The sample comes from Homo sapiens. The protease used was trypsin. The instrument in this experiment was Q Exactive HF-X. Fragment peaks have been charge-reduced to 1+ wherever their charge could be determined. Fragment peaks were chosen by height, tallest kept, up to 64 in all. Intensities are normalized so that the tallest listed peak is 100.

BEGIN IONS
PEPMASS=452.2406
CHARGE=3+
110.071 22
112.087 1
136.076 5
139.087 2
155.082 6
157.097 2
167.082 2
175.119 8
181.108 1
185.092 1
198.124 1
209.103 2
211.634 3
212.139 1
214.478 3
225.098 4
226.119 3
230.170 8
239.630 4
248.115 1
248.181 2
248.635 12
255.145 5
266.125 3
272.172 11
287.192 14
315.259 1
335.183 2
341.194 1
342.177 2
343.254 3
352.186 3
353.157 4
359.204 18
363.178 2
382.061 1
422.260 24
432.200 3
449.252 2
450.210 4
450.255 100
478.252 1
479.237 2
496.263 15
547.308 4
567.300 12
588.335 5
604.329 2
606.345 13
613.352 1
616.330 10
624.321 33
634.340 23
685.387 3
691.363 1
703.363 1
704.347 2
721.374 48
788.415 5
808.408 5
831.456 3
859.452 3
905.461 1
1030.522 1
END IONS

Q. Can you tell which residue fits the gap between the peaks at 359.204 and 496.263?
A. The step is 137.059; histidine (H) has residue mass 137.059 and matches it.

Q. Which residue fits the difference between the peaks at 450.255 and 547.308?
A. The difference is 97.053, which corresponds to proline (P), residue mass 97.053.

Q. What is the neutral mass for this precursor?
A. Applying (m/z − 1.00728) × 3 yields 1353.700 Da.

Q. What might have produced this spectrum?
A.
#1 [+229.1629]-GYPSPGAHSPR: almost certain

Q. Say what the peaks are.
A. {"110.071": "immonium H", "112.087": "immonium R-NH3", "136.076": "immonium Y", "155.082": "PG internal", "157.097": "PS-CO internal", "167.082": "PS-H2O internal", "175.119": "y1", "181.108": "AH-CO internal", "185.092": "PS internal", "209.103": "AH internal", "225.098": "HS internal", "226.119": "PGA internal", "230.170": "intact tag", "239.630": "y4-H2O 2+", "248.635": "y4 2+", "255.145": "y2-NH3", "266.125": "GAH internal", "272.172": "y2", "287.192": "b1", "341.194": "y3-H2O", "342.177": "y3-NH3", "352.186": "y7-H2O 2+", "353.157": "GAHS internal", "359.204": "y3", "363.178": "PGAH internal", "422.260": "a2", "450.210": "PGAHS internal", "450.255": "b2", "478.252": "y4-H2O", "479.237": "y4-NH3", "496.263": "y4", "547.308": "b3", "567.300": "y5", "606.345": "a4", "616.330": "b4-H2O", "624.321": "y6", "634.340": "b4", "703.363": "y7-H2O", "704.347": "y7-NH3", "721.374": "y7", "788.415": "b6", "808.408": "y8", "831.456": "a7", "859.452": "b7", "905.461": "y9"}

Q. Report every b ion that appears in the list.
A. b1, b2, b3, b4, b6 and b7.